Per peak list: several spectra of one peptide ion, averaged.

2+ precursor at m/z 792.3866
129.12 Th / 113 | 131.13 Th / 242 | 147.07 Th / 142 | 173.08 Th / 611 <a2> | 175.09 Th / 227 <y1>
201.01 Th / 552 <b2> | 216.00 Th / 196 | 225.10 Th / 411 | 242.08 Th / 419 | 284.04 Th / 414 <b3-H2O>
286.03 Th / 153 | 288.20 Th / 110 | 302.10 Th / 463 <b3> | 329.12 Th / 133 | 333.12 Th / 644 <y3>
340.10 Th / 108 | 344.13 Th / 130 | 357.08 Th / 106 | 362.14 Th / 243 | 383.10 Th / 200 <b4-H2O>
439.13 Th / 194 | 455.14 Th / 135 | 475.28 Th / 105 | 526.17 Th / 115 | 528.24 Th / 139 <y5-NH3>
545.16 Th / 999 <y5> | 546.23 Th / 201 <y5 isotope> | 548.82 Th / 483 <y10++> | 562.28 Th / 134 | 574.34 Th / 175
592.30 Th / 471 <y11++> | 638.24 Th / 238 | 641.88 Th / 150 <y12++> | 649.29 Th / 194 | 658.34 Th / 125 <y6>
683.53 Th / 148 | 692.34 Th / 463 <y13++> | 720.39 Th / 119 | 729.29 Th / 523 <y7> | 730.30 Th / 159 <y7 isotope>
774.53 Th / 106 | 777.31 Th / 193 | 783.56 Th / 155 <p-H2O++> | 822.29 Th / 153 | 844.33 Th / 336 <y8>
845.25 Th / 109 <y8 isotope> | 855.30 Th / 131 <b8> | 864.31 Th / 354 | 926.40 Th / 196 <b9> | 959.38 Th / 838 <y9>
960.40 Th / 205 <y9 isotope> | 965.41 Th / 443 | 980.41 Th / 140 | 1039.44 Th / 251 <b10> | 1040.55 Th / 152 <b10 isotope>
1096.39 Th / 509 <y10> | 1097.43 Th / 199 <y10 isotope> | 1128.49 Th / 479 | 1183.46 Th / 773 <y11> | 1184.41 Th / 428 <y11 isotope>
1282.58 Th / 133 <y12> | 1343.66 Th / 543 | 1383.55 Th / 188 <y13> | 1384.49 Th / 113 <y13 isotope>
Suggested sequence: TVTVSHDDAIPDASR
Estimated probability: 99%
Bond coverage: 11 of 14
Order taken from the database: T1-V2, P11-D12, A13-S14

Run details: The sample was prepared from Zea mays. The data were collected using HCD fragmentation. Fragments were measured at unit resolution, so match them within 0.5 m/z.